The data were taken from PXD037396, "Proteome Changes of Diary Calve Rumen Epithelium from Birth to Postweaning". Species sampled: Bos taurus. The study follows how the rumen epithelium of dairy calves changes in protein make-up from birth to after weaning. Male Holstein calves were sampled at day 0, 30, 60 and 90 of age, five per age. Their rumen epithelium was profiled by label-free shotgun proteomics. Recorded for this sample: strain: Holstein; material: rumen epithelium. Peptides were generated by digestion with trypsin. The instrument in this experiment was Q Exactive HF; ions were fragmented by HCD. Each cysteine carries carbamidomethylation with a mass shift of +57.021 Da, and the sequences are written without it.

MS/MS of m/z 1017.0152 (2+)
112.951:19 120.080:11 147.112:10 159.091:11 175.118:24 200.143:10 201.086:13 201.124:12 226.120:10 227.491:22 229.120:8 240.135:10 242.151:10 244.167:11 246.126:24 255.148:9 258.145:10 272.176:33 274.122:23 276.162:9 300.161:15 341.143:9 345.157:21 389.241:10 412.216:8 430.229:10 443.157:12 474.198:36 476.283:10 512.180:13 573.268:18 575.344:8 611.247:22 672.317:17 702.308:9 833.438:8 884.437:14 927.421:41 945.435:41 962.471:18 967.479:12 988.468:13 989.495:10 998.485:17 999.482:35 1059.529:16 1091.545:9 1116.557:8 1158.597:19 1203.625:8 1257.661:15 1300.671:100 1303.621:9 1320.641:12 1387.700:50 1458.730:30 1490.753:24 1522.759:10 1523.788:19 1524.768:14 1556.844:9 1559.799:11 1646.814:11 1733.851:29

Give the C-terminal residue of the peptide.
Arginine, i.e. R.

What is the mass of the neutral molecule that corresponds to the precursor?
2032.016 Da, which is the difference m/z − 1.00728 multiplied by 2.

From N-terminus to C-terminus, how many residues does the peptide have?
Peptide length = 18 residues.

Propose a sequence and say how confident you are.
WLSSTASPQIEEEVSLTR
Confidence in the match: 99%
Also possible: none found

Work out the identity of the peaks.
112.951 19 ?
120.080 11 ?
147.112 10 ?
159.091 11 imm. W
175.118 24 y1
200.143 10 ?
201.086 13 ?
201.124 12 ?
226.120 10 ?
227.491 22 ?
229.120 8 ?
240.135 10 ?
242.151 10 ?
244.167 11 ?
246.126 24 ?
255.148 9 ?
258.145 10 ?
272.176 33 a2
274.122 23 ?
276.162 9 y2
300.161 15 ?
341.143 9 ?
345.157 21 ?
389.241 10 ?
412.216 8 ?
430.229 10 ?
443.157 12 ?
474.198 36 ?
476.283 10 y4
512.180 13 ?
573.268 18 ?
575.344 8 y5
611.247 22 ?
672.317 17 ?
702.308 9 ?
833.438 8 y7
884.437 14 ?
927.421 41 ?
945.435 41 y8-NH3
962.471 18 y8
967.479 12 ?
988.468 13 ?
989.495 10 ?
998.485 17 ?
999.482 35 ?
1059.529 16 ?
1091.545 9 ?
1116.557 8 ?
1158.597 19 ?
1203.625 8 y10
1257.661 15 ?
1300.671 100 y11
1303.621 9 ?
1320.641 12 ?
1387.700 50 y12
1458.730 30 y13
1490.753 24 ?
1522.759 10 ?
1523.788 19 ?
1524.768 14 ?
1556.844 9 ?
1559.799 11 y14
1646.814 11 y15
1733.851 29 y16

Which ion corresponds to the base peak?
The peak at m/z 1300.671 is assigned to y11, which represents the last 11 residues (PQIEEEVSLTR), charge 1+.

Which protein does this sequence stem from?
Nuclear pore complex protein Nup98-Nup96 (NUP98, E1BCV4), residues 1291 to 1308.

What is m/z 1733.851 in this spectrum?
The signal at m/z 1733.851 corresponds to y16, namely the last 16 residues (SSTASPQIEEEVSLTR), charge 1+.